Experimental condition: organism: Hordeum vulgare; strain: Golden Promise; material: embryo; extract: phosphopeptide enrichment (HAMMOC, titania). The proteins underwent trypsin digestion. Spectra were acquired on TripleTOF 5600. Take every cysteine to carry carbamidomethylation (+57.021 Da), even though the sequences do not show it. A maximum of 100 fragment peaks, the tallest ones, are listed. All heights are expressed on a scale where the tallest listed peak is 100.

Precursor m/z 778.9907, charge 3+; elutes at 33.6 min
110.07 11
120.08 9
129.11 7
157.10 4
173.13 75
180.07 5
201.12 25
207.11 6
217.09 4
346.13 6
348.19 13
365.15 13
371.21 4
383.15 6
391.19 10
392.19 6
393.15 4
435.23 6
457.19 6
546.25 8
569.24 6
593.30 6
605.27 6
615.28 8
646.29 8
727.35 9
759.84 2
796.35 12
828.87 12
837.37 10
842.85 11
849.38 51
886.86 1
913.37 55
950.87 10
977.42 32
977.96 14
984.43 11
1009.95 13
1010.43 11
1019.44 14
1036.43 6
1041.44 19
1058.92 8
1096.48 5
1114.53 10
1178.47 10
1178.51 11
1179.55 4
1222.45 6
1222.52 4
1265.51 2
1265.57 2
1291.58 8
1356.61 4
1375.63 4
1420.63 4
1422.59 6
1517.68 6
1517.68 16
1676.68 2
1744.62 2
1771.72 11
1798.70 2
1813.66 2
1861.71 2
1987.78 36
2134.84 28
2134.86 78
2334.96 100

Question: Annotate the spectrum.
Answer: 391.19 (y3 +SER) | 913.37 (y7) | 457.19 (y7^2+) | 1041.44 (y9 +GA) | 1178.51 (y10 +H) | 1291.58 (y11 +L) | 646.29 (y11^2+) | 1420.63 (y12 +E) | 1517.68 (y13 +P) | 842.85 (y14^2+ +S(+79.97)) | 1771.72 (y15 +S) | 950.87 (y16^2+ +E) | 1987.78 (y17 +S) | 2134.84 (y18 +F) | 201.12 (b2 +TV) | 348.19 (b3 +F) | 435.23 (b4 +S) | 1422.59 (b13) | 849.38 (y7-CH4SO) | 1356.61 (y12-CH4SO) | 837.37 (y15-H3PO4^2+) | 1058.92 (y18-H2O^2+) | 546.25 (b5-H2O) | 173.13 (a2) | 2334.96 (precursor) | 120.08 (immonium F)

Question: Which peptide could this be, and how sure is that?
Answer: TVFSESS(+79.97)PELHGAPM(+15.99)YDSER (confidence 90%); TVFSES(+79.97)SPELHGAPM(+15.99)YDSER (confidence 10%)
Same sequence; the site is what is uncertain.

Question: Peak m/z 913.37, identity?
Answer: At m/z 913.37 the ion is y7, which denotes the last 7 residues (PMYDSER), charge 1+.

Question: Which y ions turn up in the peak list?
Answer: y3, y7, y9, y10, y11, y12, y13, y14, y15, y16, y17 and y18.

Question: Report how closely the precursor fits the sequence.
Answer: The theoretical value, m/z 778.9910, yields a relative error of -0.4 ppm.

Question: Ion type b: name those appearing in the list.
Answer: b2, b3, b4 and b13.